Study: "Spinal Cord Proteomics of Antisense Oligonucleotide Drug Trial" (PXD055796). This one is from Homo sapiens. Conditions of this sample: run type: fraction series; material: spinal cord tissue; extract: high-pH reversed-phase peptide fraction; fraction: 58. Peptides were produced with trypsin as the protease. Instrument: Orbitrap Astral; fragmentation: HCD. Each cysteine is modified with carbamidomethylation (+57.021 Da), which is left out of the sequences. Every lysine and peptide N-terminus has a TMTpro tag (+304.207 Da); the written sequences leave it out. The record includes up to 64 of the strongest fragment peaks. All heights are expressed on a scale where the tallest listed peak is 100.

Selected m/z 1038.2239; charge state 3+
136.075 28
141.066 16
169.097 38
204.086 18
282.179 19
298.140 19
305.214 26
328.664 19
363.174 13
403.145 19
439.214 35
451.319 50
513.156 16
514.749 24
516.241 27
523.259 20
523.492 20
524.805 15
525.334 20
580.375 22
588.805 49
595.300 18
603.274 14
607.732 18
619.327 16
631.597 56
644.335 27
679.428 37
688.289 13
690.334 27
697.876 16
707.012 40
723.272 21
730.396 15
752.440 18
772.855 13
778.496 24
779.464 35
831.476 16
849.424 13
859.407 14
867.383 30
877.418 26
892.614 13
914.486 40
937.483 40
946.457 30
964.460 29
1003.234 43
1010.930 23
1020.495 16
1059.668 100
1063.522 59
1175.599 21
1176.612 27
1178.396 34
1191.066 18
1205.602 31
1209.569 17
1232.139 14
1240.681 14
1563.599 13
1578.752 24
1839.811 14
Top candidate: EEENASVIDSAELQAYPALVVEK 90%
Formula: C125[13C]14H224N28[15N]4O47; Mass error: +0.8 ppm; Backbone bonds with an ion: 9 of 22; Protein: DNA-dependent protein kinase catalytic subunit (PRKDC, P78527); Protein positions: 3427-3449; Organism: Homo sapiens; Measured neutral mass: 3111.650 Da; Order not shown by the fragments: E1-A5, D9-E12, L13-Y16, P17-L19, V21-E22
Explained peaks:
136.075 → imm(Y)
282.179 → internal PAL
305.214 → cleaved tag
403.145 → internal DSAE
451.319 → y1
679.428 → y3
778.496 → y4
849.424 → a5
859.407 → b5-H2O
877.418 → b5
964.460 → b6
1059.668 → y7
1063.522 → b7
1176.612 → b8
1578.752 → b12